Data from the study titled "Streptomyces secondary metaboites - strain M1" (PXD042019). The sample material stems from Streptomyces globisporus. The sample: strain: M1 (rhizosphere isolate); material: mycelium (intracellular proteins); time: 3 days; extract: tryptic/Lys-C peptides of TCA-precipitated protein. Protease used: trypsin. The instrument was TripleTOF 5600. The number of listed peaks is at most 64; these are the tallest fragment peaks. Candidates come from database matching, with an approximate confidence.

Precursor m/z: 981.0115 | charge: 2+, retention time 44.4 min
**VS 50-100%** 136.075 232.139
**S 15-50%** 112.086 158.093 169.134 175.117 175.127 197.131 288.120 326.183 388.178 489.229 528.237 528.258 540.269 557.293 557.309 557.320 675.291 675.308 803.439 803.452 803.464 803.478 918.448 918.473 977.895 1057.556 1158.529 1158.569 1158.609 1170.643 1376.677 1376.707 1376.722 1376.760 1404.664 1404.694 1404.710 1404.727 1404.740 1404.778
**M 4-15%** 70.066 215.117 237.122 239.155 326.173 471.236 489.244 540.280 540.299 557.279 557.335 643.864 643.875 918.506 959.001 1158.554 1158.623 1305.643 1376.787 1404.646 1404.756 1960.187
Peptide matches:
#1 [Gln->pyro-Glu]-QIYTGEVLRDFVPVEGR (0.99)
PTMs: cyclisation to pyroglutamate on the N-terminus
Elemental formula: C89H137N23O27
Monoisotopic mass: 1960.0054 Da
Mass error: +1.5 ppm
Bonds covered: 8 of 16
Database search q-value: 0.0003
Precursor neutral mass: 1960.008 Da
Ion assignments:
- y(2)+, 232.139
- immonium Y, 136.075
- y(5)+, 557.309
- b(10)+, 1158.569
- y(7)+, 803.439
- y(1)+, 175.117
- a(2)+, 197.131
- int TGE, 288.120
- a(12)+, 1376.722
- b(6)+, 675.291
- y(1)-NH3+, 158.093
- y(8)+, 918.473
- b(12)+, 1404.710
- b(4)+, 489.229
- y(9)-NH3+, 1057.556
- y(10)-NH3+, 1170.643
- b(5)-H2O+, 528.237
- immonium R-NH3, 112.086
- y(5)-NH3+, 540.280
- immonium P, 70.066
- y(11)++, 643.864
- b(11)+, 1305.643
- y(2)-NH3+, 215.117